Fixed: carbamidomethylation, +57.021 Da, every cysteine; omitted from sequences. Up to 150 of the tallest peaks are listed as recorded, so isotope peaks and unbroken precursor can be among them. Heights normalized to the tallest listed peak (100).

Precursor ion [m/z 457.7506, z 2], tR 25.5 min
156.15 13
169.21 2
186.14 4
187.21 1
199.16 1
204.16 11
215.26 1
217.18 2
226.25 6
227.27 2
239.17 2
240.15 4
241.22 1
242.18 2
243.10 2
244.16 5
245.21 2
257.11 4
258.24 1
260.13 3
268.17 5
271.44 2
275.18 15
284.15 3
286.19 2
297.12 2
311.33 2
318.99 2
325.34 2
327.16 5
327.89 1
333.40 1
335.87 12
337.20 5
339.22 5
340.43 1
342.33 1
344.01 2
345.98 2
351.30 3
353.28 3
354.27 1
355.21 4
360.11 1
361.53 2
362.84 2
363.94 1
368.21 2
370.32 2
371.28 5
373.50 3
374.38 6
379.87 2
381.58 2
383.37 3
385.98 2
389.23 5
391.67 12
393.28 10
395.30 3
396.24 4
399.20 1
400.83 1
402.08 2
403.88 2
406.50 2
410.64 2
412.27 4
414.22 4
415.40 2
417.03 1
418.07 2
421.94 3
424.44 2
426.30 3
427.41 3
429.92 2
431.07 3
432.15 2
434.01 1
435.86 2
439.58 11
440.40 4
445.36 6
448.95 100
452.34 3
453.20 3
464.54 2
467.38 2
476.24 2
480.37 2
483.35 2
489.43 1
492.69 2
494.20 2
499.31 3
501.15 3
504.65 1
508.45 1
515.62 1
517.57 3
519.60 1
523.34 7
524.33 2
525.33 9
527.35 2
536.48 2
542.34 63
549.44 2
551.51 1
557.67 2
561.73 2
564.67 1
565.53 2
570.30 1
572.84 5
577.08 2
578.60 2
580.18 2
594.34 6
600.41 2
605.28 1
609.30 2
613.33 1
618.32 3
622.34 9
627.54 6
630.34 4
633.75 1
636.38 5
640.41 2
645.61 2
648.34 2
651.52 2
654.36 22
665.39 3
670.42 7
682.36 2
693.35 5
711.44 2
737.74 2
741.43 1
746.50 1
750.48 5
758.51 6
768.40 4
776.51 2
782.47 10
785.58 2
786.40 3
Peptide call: EDKPAVAGK
Match confidence: 0.99
Modifications: none | Mass error: -0.3 ppm | Intensity explained: 42% | Bonds covered: 6 of 8 | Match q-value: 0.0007 | From protein: Heat shock protein beta-6 (HSPB6, A0A6J0VBQ9)
Annotation: 204.16 y2, 275.18 y3, 445.36 y5, 542.34 y6, 670.42 y7, 335.87 y7^2, 393.28 y8^2, 186.14 y2-H2O, 525.33 y6-NH3, 355.21 b3-H2O, 453.20 b4-NH3, 523.34 b5-H2O, 622.34 b6-H2O, 693.35 b7-H2O, 750.48 b8-H2O, 448.95 parent-H2O^2, 524.33 b5-H2O 13C

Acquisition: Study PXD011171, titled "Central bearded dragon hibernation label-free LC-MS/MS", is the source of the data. Sampled organism(s): Pogona vitticeps. Proteins were digested with trypsin. Instrument = Orbitrap Fusion Lumos. The fragment scans are low resolution (about ±0.5 m/z).